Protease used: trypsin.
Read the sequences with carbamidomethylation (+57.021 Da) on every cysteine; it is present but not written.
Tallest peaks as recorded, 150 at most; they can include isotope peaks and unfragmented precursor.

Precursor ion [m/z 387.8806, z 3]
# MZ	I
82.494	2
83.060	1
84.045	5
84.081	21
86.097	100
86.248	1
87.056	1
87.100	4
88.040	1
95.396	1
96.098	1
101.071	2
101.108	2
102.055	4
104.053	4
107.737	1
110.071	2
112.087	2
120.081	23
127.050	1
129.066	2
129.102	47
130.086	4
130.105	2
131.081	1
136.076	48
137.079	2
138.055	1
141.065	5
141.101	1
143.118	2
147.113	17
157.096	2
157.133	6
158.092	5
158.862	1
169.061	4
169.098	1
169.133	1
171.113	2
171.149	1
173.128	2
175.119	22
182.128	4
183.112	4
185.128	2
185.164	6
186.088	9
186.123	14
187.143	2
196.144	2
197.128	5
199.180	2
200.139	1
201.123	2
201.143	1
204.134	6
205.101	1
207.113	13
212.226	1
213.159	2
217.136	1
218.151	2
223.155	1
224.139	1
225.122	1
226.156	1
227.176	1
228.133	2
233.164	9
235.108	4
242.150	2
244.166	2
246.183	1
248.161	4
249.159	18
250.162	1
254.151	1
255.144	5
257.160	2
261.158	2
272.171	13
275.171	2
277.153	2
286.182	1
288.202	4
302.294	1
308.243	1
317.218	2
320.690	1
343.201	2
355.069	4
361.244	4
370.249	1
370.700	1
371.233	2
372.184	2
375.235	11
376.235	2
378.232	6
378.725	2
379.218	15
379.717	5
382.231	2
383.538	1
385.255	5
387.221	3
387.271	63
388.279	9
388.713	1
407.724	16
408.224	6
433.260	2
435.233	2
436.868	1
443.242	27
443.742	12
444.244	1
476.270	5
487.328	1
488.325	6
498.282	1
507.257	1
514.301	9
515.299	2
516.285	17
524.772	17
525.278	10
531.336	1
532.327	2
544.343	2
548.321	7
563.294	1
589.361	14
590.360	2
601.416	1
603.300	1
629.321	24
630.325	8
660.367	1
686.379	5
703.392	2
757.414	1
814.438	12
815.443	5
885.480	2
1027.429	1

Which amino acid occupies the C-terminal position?
R (arginine).

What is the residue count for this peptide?
The peptide is 10 residues long.

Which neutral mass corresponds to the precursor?
Evaluating 3 × (m/z − 1.00728) gives 1160.620 Da.

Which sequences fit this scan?
- IYAGKDELPR - firm

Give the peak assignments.
y1 (175.12) | y2 (272.17) | y3 (385.26) | y4 (514.30) | y5 (629.32) | y6 (757.41) | y6²⁺ (379.22) | y7 (814.44) | y7²⁺ (407.72) | y8 (885.48) | y8²⁺ (443.24) | y9²⁺ (524.77) | b2 (277.15) | y1-NH3 (158.09) | y2-NH3 (255.14) | y6-NH3²⁺ (370.70) | b5-NH3 (516.29) | a2 (249.16) | internal AG-CO (101.07) | internal AG (129.07) | internal GK (186.12) | internal YA-CO (207.11) | internal YA (235.11) | internal AGK (257.16) | internal AGKD (372.18) | imm E-H2O (84.05) | imm K-NH3 (84.08) | imm L/I (86.10) | imm D (88.04) | imm K (101.11) | imm E (102.06) | imm R-NH3 (112.09) | imm Y (136.08) | imm L/I isotope (87.10) | imm Y isotope (137.08) | a2 isotope (250.16) | y6²⁺ isotope (379.72) | y7²⁺ isotope (408.22) | y8²⁺ isotope (443.74) | y8²⁺ 2nd isotope (444.24) | y9²⁺ isotope (525.28) | y5 isotope (630.33) | y7 isotope (815.44)

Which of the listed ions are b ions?
b2.